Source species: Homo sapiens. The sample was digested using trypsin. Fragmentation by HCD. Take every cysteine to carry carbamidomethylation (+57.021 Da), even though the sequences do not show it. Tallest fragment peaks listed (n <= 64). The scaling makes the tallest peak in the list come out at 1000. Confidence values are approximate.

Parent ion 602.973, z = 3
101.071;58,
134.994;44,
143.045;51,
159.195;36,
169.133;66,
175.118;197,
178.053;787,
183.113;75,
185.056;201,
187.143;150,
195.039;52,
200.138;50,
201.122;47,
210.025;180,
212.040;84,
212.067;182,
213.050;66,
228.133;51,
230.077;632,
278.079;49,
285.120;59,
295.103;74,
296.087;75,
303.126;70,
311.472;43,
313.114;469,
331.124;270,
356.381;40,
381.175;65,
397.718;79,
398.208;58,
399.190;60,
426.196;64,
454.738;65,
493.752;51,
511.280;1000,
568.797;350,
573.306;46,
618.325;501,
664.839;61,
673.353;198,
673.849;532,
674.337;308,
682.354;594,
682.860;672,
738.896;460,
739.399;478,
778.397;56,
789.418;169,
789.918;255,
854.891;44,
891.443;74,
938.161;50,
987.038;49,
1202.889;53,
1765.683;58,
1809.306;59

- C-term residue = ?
  Arginine (R).

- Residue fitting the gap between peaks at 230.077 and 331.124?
  The distance between the peaks is 101.047, which fits the residue mass of threonine (T), 101.048.

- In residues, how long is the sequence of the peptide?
  16 residues long.

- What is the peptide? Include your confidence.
  1) DNTLQVDINGFTTGRR (99%)

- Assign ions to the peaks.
  Imm-Q: 101.071
y1: 175.118
int(QV-CO): 200.138
b2-H2O: 212.067
b2-NH3: 213.050
int(QV): 228.133
b2: 230.077
a3: 303.126
b3-H2O: 313.114
b3: 331.124
y7²⁺: 397.718
b4-H2O: 426.196
y8²⁺: 454.738
y9²⁺: 511.280
y10²⁺: 568.797
y5-NH3: 573.306
y11²⁺: 618.325
y12-H2O²⁺: 673.353
y12-NH3²⁺: 673.849
y12²⁺: 682.354
y12²⁺ isotope: 682.860
y13²⁺: 738.896
y13²⁺ isotope: 739.399
y14²⁺: 789.418
y14²⁺ isotope: 789.918
y8-NH3: 891.443